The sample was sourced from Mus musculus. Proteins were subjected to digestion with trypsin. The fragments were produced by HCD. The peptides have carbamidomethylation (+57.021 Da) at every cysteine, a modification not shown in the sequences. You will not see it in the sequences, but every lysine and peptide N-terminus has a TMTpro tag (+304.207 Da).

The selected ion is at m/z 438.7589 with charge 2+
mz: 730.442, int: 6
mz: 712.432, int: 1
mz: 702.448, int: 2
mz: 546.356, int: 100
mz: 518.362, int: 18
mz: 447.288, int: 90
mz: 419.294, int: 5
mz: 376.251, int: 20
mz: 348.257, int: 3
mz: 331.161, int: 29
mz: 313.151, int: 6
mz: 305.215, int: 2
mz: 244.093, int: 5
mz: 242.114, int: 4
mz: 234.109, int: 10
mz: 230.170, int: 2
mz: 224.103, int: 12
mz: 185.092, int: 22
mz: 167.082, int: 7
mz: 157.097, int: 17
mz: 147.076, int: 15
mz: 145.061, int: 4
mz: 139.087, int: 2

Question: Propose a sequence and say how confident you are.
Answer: AAVPSGA, very strong, 98%

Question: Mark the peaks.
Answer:
- 145.061: SG internal
- 147.076: y2
- 157.097: PS-CO internal
- 167.082: PS-H2O internal
- 185.092: PS internal
- 224.103: PSG-H2O internal
- 234.109: y3
- 242.114: PSG internal
- 305.215: tag ion
- 313.151: y4-H2O
- 331.161: y4
- 348.257: a1
- 376.251: b1
- 419.294: a2
- 447.288: b2
- 518.362: a3
- 546.356: b3
- 702.448: a5
- 712.432: b5-H2O
- 730.442: b5

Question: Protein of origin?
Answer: Gamma-enolase (Eno2, P17183), residues 33 to 39 (not unique: other genes encoding it, 3).

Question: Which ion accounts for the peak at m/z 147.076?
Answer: That's y2 at m/z 147.076, in other words the last 2 residues (GA), charge 1+.

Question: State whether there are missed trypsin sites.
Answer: None present.